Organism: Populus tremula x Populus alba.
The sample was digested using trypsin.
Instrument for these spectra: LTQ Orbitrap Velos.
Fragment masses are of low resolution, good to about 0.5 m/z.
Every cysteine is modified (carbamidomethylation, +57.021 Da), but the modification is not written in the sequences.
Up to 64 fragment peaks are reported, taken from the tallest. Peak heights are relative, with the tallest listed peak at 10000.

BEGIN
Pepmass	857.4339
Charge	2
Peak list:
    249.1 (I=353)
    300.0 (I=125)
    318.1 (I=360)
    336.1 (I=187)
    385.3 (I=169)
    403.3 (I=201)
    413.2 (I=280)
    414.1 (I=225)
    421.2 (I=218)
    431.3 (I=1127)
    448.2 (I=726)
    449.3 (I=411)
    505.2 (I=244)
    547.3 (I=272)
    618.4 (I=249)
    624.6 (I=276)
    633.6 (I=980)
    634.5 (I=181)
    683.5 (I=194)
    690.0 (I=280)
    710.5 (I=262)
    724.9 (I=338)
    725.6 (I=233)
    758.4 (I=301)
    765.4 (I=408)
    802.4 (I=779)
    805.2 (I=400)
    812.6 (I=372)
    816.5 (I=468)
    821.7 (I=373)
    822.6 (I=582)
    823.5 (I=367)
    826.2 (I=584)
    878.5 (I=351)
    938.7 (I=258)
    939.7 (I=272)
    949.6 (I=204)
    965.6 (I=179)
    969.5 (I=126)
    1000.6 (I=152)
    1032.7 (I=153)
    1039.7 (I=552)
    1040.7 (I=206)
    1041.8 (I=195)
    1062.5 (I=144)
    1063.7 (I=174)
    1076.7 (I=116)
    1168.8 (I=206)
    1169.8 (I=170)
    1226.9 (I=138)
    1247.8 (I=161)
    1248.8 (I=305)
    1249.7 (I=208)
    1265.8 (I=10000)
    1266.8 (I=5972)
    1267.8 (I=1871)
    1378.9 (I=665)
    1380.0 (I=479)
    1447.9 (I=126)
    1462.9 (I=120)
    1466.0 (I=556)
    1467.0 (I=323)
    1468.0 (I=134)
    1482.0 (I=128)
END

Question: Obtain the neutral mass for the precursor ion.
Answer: Neutral mass: 1712.853 Da; formula: (m/z − 1.00728) × 2.

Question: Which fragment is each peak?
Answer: y4 448.2, y5 +V 547.3, y6 +Y 710.5, y8 +DL 938.7, y9 +T 1039.7, y10 +E 1168.8, y11 +P 1265.8, y11(2+) 633.6, y12 +L 1378.9, y12(2+) 690.0, y13 +S 1466.0, b2 +M(+15.99)T 249.1, b3-H2O 318.1, b4-H2O 431.3, b7-H2O 758.4, a4 421.2, y9 isotope 1040.7, y10 isotope 1169.8, y12 isotope 1380.0, y13 isotope 1467.0

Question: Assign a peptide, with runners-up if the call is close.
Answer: M(+15.99)TSLPETDLYVTISK (secure)

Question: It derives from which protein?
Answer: Uncharacterized protein (POPTR_008G100600v4, A0ACC0SKU4, Populus trichocarpa), residues 1612 to 1626 (other genes whose proteins hold it: 3).

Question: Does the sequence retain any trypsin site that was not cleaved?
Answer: Missed sites: 0.

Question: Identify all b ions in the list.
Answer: b2.

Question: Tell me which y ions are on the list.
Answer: y4, y5, y6, y8, y9, y10, y11, y12 and y13.